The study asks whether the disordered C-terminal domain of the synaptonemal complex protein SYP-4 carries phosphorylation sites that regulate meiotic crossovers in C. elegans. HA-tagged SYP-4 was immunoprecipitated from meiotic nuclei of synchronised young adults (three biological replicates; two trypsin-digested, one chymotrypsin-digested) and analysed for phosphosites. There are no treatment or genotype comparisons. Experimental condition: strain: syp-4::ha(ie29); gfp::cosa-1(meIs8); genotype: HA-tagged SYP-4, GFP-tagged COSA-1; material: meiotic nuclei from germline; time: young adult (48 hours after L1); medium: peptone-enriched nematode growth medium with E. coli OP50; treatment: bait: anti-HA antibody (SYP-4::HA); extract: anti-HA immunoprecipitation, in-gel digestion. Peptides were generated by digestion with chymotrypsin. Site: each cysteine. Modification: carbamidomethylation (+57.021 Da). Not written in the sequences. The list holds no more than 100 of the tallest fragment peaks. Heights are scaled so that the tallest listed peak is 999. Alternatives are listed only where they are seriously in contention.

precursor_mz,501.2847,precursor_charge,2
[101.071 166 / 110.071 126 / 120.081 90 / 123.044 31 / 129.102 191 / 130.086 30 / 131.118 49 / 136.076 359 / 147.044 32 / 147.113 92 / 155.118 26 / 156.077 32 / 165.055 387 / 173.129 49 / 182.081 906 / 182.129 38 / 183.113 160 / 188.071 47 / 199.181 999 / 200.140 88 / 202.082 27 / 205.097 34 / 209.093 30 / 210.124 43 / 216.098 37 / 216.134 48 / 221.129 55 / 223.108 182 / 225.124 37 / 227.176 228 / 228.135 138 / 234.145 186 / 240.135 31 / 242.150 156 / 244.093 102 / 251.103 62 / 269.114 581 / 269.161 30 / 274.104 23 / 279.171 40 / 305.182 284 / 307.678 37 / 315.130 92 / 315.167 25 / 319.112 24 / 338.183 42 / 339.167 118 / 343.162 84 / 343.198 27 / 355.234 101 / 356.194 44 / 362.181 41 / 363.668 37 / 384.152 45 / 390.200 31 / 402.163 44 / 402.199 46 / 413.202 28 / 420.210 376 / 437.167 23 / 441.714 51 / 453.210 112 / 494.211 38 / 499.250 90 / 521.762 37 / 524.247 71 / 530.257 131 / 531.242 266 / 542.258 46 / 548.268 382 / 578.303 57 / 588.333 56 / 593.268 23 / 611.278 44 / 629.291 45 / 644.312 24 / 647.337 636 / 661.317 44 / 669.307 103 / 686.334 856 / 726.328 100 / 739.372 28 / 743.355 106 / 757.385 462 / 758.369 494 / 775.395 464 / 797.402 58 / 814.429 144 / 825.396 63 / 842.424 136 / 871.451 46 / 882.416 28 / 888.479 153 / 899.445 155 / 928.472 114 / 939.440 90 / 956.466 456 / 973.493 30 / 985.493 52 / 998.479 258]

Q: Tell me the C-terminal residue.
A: The residue is lysine (K).

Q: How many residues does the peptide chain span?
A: A total of 9 residues.

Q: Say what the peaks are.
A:
147.113: y1 +K
234.145: y2 +S
305.182: y3 +A
420.210: y4 +D
548.268: y5 +Q
647.337: y6 +V
775.395: y7 +Q
888.479: y8 +L
227.176: b2 +LL
355.234: b3 +Q
129.102: y1-H2O
130.086: y1-NH3
216.134: y2-H2O
402.199: y4-H2O
530.257: y5-H2O
531.242: y5-NH3
315.167: y6-H2O++
757.385: y7-H2O
758.369: y7-NH3
871.451: y8-NH3
199.181: a2
274.104: internal DAS
315.130: internal QDA
343.162: internal VQD
356.194: internal QVQ
402.163: internal QDAS
101.071: Imm-Q

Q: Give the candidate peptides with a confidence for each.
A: LLQVQDASK
Est. probability: 0.99
Other candidates: none

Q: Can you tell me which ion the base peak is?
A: m/z 199.181 is a2: the first 2 residues (LL), charge 1+, minus CO.

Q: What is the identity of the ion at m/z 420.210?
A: The peak at m/z 420.210 comes from y4, that is, the last 4 residues (DASK), charge 1+.

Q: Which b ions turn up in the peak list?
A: b2 and b3.